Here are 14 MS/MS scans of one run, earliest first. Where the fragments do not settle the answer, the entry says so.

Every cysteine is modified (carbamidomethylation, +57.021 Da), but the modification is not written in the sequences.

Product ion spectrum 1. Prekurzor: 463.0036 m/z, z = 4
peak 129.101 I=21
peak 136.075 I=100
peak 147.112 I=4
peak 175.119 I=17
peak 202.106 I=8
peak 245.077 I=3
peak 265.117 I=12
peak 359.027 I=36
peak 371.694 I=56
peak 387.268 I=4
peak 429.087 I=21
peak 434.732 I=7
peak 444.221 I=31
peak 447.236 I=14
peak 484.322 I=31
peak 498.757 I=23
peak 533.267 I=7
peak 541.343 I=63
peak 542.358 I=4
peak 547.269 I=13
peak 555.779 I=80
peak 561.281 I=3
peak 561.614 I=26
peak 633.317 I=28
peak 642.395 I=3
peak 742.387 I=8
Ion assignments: 175.119: y1; 387.268: y3; 484.322: y4; 541.343: y5; 642.395: y6; 434.732: b7 2+; 498.757: b8 2+; 555.779: b9 2+; 547.269: b9-NH3 2+
Top candidate: KRNQHGFQNPTGPVIR
Estimated probability: 99%
Formula: C80H129N29O22 | Precursor error: -0.8 ppm | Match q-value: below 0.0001 | Source protein: Translation initiation factor IF-2 (infB, Q88DV7) | Protein positions: 250-265 | Neutral mass: 1847.985 Da

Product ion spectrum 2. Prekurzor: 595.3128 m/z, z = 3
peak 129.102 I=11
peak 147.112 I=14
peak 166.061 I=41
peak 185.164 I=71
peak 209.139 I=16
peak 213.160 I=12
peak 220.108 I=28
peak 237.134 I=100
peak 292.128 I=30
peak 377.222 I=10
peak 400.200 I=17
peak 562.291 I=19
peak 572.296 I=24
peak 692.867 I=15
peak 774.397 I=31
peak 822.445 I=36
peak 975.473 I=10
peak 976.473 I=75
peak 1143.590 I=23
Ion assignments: 147.112: y1; 822.445: y7; 1143.590: y10; 572.296: y10 2+; 692.867: y13 2+; 774.397: y14 2+; 562.291: y15 3+; 237.134: b2; 400.200: b3; 129.102: y1-H2O; 209.139: a2; 292.128: YAG internal
Top candidate: VHYAGLPSHPQHELAK
Estimated probability: 90%
Formula: C81H122N24O22 | Precursor error: +0.0 ppm | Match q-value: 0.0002 | Source protein: O-succinylhomoserine sulfhydrylase (metZ, Q88LD4) | Protein positions: 295-310 | Neutral mass: 1782.917 Da

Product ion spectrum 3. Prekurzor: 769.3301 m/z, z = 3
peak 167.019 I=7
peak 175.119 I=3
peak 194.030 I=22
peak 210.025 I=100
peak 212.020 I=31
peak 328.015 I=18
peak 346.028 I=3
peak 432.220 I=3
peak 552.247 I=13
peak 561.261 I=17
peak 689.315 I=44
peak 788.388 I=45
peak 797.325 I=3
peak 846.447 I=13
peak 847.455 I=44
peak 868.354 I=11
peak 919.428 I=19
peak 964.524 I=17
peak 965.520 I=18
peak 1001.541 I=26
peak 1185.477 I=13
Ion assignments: 175.119: y1; 432.220: y3; 561.261: y4; 689.315: y5; 788.388: y6; 797.325: b8; 868.354: b9; 1185.477: b12; 552.247: y8-H2O 2+
Top candidate: MGEVHDGAATTDWM[Oxidation]VQEQER
Estimated probability: 55%
Could also be: MGEVHDGAATTDW[Oxidation]MVQEQER - 25%; M[Oxidation]GEVHDGAATTDWMVQEQER - 10%
The site of the modification is ambiguous.
Source protein: Elongation factor G 1 (fusA, Q88QN8) | Protein positions: 40-59 | Neutral mass: 2304.968 Da

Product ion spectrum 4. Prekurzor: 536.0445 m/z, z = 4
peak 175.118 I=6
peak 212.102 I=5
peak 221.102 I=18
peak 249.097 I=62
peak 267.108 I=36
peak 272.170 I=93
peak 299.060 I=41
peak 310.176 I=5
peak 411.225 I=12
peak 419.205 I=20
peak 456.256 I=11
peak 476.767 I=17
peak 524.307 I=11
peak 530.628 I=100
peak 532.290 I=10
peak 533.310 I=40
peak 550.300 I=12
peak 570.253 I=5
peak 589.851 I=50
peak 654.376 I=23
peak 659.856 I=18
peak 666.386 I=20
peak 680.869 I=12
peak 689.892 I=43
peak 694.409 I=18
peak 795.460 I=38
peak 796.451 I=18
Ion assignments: 310.176: y2; 411.225: y3; 524.307: y4; 694.409: y6; 795.460: y7; 267.108: b2; 550.300: b5; 249.097: b2-H2O; 419.205: b4-H2O; 532.290: b5-H2O; 570.253: PNKDD internal
Top candidate: EHLGLPNKDDVKTGIITYK
Estimated probability: 90%
Formula: C96H157N25O30 | Precursor error: -1.8 ppm | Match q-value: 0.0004 | Source protein: Phosphomethylpyrimidine synthase (thiC, Q88DA5) | Protein positions: 493-511 | Neutral mass: 2140.149 Da

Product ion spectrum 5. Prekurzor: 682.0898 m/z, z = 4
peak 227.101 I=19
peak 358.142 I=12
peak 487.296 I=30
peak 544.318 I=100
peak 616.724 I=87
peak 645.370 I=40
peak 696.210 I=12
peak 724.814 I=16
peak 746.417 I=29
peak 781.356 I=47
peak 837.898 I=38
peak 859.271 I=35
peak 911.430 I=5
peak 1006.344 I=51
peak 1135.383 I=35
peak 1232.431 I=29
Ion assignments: 487.296: y5; 544.318: y6; 645.370: y7; 746.417: y8; 724.814: b11 2+; 781.356: b12 2+; 837.898: b13 2+; 911.430: b14 2+
Top candidate: LCKECENREQTLLFSATTGGAALR
Estimated probability: 90%
Formula: C113H189N35O39S2 | Precursor error: -0.8 ppm | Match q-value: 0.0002 | Source protein: ATP-dependent DEAD-box RNA helicase require for 50S ribosomal subunit biogenesis (srmB, Q88ED3) | Protein positions: 169-192 | Neutral mass: 2724.330 Da

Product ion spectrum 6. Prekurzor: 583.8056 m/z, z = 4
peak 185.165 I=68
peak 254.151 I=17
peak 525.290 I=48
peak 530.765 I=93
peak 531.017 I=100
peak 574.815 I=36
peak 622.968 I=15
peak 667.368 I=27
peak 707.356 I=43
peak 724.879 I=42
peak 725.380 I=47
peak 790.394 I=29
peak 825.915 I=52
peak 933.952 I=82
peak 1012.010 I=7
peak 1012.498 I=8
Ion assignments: 525.290: y8 2+; 574.815: y9 2+; 667.368: y11 2+; 724.879: y12 2+; 790.394: y13 2+; 825.915: y14 2+; 933.952: y16 2+; 622.968: y16 3+; 1012.010: y18 2+; 707.356: y19 3+; 530.765: y19 4+; 185.165: a2; 254.151: VPG internal; 531.017: y19 4+ iso1; 725.380: y12 2+ iso1
Top candidate: LVPGVSEAMDNAVHHAYIRPR
Estimated probability: 90%
Formula: C102H162N32O29S | Precursor error: +1.1 ppm | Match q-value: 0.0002 | Source protein: ATP-binding protein (PP_3024, Q88IH5) | Protein positions: 220-240 | Neutral mass: 2331.193 Da

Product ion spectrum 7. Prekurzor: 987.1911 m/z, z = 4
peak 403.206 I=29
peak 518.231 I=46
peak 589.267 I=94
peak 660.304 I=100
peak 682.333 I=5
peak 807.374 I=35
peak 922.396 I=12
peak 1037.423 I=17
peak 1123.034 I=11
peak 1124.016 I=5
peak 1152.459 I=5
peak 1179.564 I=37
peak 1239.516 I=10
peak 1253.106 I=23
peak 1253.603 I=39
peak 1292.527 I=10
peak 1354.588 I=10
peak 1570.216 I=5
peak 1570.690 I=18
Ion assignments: 403.206: y3; 518.231: y4; 589.267: y5; 660.304: y6; 807.374: y7; 922.396: y8; 1037.423: y9; 1152.459: y10; 682.333: b14 2+; 1123.034: b22 2+; 1179.564: b23 2+; 1253.106: b24 2+; 1570.216: b30 2+; 1239.516: y22-H2O 2+; 1253.603: b24 2+ iso1
Top candidate: ASAAADVHQGDLNLSAEPREPDLFSDSDDDFAADNNR
Estimated probability: 90%
Formula: C163H245N49O66 | Precursor error: +0.8 ppm | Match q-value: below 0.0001 | Source protein: Cell division protein ZipA (zipA, Q88F24) | Protein positions: 102-138 | Neutral mass: 3944.735 Da

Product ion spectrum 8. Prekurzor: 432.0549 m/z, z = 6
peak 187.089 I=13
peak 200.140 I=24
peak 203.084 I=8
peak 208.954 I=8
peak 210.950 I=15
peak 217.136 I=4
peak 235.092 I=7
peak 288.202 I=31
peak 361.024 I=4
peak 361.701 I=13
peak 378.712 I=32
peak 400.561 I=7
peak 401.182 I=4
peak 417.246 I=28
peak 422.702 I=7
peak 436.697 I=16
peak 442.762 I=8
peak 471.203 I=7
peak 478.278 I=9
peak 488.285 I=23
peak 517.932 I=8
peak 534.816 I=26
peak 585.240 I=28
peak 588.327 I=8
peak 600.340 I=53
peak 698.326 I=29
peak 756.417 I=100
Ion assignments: 588.327: y5; 756.417: y7; 378.712: y7 2+; 442.762: y8 2+; 478.278: y9 2+; 534.816: y10 2+; 600.340: y11 2+; 400.561: y11 3+; 401.182: b7 2+; 436.697: b8 2+; 471.203: b9-H2O 2+; 200.140: AK internal; 203.084: AM internal
Top candidate: DKTHGDFASNIAMMLAKPAGMKPR
Estimated probability: 90%
Formula: C111H183N33O32S3 | Precursor error: -0.4 ppm | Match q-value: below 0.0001 | Source protein: Arginine--tRNA ligase (argS, Q88CU1) | Protein positions: 37-60 | Neutral mass: 2586.286 Da

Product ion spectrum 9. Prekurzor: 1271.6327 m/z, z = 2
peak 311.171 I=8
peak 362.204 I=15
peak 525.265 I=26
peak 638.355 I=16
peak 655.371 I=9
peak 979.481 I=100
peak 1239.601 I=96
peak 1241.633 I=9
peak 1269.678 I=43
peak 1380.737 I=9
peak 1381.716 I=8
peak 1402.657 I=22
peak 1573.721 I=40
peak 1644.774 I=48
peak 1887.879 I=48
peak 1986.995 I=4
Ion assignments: 362.204: y4; 525.265: y5; 979.481: y10; 1239.601: y12; 1402.657: y13; 1573.721: y15; 1644.774: y16; 1887.879: y19; 655.371: b7; 311.171: b4-H2O; 638.355: b7-NH3
Top candidate: GASILNVGSVAGNYPYPGSNVYGGTK
Estimated probability: 90%
Formula: C113H172N30O37 | Precursor error: +0.3 ppm | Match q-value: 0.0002 | Source protein: 3-hydroxy acid dehydrogenase, NADP-dependent / malonic semialdehyde reductase (ydfG, Q88DG3) | Protein positions: 131-156 | Neutral mass: 2541.251 Da

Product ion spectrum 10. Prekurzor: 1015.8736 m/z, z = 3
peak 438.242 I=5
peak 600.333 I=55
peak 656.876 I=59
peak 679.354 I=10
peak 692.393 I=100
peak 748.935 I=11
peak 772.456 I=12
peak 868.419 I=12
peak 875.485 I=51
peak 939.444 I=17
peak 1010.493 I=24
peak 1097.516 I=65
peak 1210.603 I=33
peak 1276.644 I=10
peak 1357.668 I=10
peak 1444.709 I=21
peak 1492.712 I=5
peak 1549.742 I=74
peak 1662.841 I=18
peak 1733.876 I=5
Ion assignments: 772.456: y7; 1276.644: y11; 1492.712: y13; 1549.742: y14; 1662.841: y15; 1733.876: y16; 679.354: b6; 875.485: b8; 438.242: b8 2+; 600.333: b11 2+; 656.876: b12 2+; 692.393: b13 2+; 748.935: b14 2+
Top candidate: NRLGHTPVPVQLAIGSEDNFQGQVDLIK
Estimated probability: 90%
Formula: C134H217N39O42 | Precursor error: -1.8 ppm | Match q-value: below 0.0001 | Source protein: Elongation factor G 1 (fusA, Q88QN8) | Protein positions: 160-187 | Neutral mass: 3044.599 Da

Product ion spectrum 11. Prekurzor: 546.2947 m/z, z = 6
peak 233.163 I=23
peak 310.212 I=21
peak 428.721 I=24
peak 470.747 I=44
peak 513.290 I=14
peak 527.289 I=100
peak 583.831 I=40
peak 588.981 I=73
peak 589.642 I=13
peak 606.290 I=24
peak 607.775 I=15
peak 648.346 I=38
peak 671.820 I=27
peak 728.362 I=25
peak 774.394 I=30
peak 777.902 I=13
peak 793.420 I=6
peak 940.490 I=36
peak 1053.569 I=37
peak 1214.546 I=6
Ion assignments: 606.290: y5; 428.721: y7 2+; 1214.546: y11; 607.775: y11 2+; 671.820: y12 2+; 728.362: y13 2+; 777.902: y14 2+; 588.981: y16 3+; 940.490: b8; 470.747: b8 2+; 1053.569: b9; 527.289: b9 2+; 583.831: b10 2+; 648.346: b11 2+; 233.163: a2; 310.212: PLV internal
Top candidate: LFKDHDLALLEVNPLVIKADGDLHCLDAK
Estimated probability: 90%
Formula: C147H238N38O44S | Precursor error: -0.9 ppm | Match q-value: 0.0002 | Source protein: Succinate--CoA ligase [ADP-forming] subunit beta (sucC, Q88FB2) | Protein positions: 187-215 | Neutral mass: 3271.725 Da

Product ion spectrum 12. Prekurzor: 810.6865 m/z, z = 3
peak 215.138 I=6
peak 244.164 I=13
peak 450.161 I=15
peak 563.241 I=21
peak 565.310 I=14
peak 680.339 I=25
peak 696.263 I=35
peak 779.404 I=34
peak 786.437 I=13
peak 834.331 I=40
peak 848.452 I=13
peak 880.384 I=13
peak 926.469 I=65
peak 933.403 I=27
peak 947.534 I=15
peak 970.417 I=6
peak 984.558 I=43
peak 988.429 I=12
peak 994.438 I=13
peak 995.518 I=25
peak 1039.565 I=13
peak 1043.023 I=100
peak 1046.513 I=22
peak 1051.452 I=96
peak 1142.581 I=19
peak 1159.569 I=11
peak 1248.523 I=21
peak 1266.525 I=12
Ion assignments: 696.263: y5; 880.384: y7; 994.438: y8; 1051.452: y9; 988.429: b10; 1266.525: b12; 970.417: b10-H2O; 1248.523: b12-H2O
Top candidate: QPDGSIAGFDYDIGNALCEEMK
Estimated probability: 90%
Formula: C103H156N26O38S2 | Precursor error: -5.7 ppm | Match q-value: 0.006 | Source protein: Lysine / arginine / ornithine ABC transporter-periplasmic binding protein (argT, Q88EH7) | Protein positions: 41-62 | Neutral mass: 2429.038 Da

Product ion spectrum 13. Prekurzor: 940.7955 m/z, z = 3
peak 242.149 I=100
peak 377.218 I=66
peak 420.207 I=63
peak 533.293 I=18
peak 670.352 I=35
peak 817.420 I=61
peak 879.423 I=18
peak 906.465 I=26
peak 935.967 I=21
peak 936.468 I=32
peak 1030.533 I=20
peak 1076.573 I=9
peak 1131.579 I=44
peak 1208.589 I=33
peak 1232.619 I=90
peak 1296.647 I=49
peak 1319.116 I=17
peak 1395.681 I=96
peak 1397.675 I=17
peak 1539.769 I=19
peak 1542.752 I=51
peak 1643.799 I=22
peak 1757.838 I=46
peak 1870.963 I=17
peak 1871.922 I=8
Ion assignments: 420.207: y4; 533.293: y5; 670.352: y6; 817.420: y7; 1030.533: y9; 1131.579: y10; 1232.619: y11; 1395.681: y12; 1542.752: y13; 1643.799: y14; 1757.838: y15; 879.423: y15 2+; 935.967: y16 2+; 1208.589: y21 2+; 242.149: b3; 936.468: y16 2+ iso1
Top candidate: ALGYSTEEVLNTFYTTNVFHISGEK
Estimated probability: 99%
Formula: C128H190N30O42 | Precursor error: -0.3 ppm | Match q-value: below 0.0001 | Source protein: DNA-directed RNA polymerase subunit beta (rpoB, Q88QP2) | Protein positions: 216-240 | Neutral mass: 2819.365 Da

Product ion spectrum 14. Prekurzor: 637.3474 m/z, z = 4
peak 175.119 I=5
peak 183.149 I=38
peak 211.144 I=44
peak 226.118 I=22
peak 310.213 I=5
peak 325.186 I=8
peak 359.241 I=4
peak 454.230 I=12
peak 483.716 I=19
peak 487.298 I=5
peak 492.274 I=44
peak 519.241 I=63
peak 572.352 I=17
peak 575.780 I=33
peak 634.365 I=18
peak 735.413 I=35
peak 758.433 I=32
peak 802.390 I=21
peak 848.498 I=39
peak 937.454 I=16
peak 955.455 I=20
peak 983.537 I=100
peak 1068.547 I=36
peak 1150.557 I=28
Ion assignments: 175.119: y1; 359.241: y3; 572.352: y5; 758.433: y6; 983.537: y8; 492.274: y8 2+; 955.455: b8; 1068.547: b9; 937.454: b8-H2O; 183.149: PI-CO internal; 211.144: PI internal; 226.118: PQ internal; 310.213: PIV internal; 325.186: VPQ internal
Top candidate: IQQHDFSVIWPIVPQWNVIAR
Estimated probability: 90%
Formula: C121H180N32O29 | Precursor error: +0.4 ppm | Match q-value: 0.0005 | Source protein: LPS-assembly protein LptD (lptD, A5VXJ8) | Protein positions: 826-846 | Neutral mass: 2545.360 Da
Apparently also in the isolation window: HRTEQDAQALPLNEVLTFLQAR (4+, m/z 638.34): 487.298: y4; 634.365: y5; 735.413: y6; 848.498: y7; 1150.557: b10

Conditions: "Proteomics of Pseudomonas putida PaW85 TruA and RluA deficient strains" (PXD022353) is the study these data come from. Organism: Pseudomonas putida KT2440. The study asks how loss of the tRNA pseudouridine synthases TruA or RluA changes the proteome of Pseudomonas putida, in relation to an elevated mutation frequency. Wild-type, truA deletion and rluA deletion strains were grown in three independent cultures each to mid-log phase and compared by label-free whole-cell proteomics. Cleavage enzyme: trypsin. Measurements were performed with LTQ Orbitrap XL as the instrument.